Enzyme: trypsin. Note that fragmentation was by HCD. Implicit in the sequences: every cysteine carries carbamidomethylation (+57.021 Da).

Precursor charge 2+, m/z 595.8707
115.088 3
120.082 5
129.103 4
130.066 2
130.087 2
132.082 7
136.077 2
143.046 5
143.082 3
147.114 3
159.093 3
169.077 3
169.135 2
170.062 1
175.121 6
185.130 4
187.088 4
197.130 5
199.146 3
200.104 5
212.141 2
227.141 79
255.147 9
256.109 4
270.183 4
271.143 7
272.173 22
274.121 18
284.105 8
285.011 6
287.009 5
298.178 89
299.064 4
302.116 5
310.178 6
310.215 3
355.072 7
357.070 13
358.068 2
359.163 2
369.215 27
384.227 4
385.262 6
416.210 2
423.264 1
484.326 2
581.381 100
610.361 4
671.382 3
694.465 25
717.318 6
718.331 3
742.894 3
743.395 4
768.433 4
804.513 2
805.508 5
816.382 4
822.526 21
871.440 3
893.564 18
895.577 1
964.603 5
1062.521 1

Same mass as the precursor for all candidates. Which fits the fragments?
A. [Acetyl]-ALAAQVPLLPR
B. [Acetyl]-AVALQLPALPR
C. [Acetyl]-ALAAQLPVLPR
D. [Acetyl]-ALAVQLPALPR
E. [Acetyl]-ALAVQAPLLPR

Select C ([Acetyl]-ALAAQLPVLPR). Matches among the b and y ions: 10 for A, 3 for B, 13 for C, 7 for D and 7 for E.

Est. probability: 99%
Marked peaks: internal-AA-CO = 115.09, internal-AA = 143.08, internal-PV-CO = 169.14, y1 = 175.12, internal-LA = 185.13, internal-PV = 197.13, a2 = 199.15, internal-AQ = 200.10, b2 = 227.14, y2-NH3 = 255.15, a3 = 270.18, internal-AAQ = 271.14, y2 = 272.17, b3 = 298.18, internal-LPV = 310.22, b4 = 369.22, internal-LAAQ = 384.23, y3 = 385.26, y4 = 484.33, y5 = 581.38, b6 = 610.36, y6 = 694.47, y7 = 822.53, y8 = 893.56, y9 = 964.60